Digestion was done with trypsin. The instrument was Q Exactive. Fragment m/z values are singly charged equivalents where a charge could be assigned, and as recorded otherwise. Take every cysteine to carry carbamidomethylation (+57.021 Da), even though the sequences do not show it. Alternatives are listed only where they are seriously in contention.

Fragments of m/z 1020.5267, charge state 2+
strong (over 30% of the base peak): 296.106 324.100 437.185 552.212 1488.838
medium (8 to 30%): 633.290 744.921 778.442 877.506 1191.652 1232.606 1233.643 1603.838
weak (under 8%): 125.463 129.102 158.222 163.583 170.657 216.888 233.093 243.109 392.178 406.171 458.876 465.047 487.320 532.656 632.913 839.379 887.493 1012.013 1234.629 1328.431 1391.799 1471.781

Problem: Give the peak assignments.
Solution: 487.320 is y4 | 778.442 is y6 | 877.506 is y7 | 1191.652 is y10 | 1391.799 is y12 | 1488.838 is y13 | 744.921 is y13²⁺ | 1603.838 is y14 | 324.100 is b2 | 437.185 is b3 | 552.212 is b4 | 129.102 is y1-H2O | 296.106 is a2 | 1012.013 is parent-NH3²⁺ | 243.109 is int(QN) | 392.178 is int(YLD) | 406.171 is int(YQN)

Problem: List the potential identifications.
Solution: CYLDPSLNSLVYQNILK
ID confidence: confident, 99%